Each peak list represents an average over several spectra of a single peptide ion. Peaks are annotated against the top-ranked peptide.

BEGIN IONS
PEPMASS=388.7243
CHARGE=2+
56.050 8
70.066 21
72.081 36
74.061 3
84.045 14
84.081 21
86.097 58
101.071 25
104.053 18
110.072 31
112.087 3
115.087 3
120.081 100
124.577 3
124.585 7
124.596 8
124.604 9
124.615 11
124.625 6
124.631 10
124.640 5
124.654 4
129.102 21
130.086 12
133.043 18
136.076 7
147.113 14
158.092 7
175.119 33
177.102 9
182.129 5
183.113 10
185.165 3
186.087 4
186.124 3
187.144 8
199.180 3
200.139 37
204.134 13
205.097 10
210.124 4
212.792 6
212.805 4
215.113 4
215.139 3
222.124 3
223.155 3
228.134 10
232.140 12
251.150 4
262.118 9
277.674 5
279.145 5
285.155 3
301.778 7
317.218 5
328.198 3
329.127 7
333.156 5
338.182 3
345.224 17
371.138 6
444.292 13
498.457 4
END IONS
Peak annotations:
| m/z | ion |
|---|---|
| 175.119 | y1 +R |
| 232.140 | y2 +G |
| 345.224 | y3 +I |
| 444.292 | y4 +V |
| 205.097 | b2 +FG |
| 333.156 | b3 +Q |
| 158.092 | y1-NH3 |
| 215.113 | y2-NH3 |
| 328.198 | y3-NH3 |
| 177.102 | a2 |
| 186.087 | internal GQ |
| 200.139 | internal QV-CO |
| 228.134 | internal QV |
| 285.155 | internal GQV |
| 72.081 | immonium V |
| 84.045 | immonium Q-NH3 |
| 86.097 | immonium L/I |
| 101.071 | immonium Q |
| 112.087 | immonium R-NH3 |
| 120.081 | immonium F |
Sequences that fit:
1. FGQVIGR | 99%
Modified residues: none; Chemical formula: C35H57N11O9; Theoretical neutral mass: 775.4341 Da; Protein match: Glutathione-regulated potassium-efflux system protein KefB (kefB, P45522); Taxon: Escherichia coli; Residues whose order the peaks leave open: F1-G2

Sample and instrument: Sample species: Escherichia coli. The data were collected using HCD fragmentation.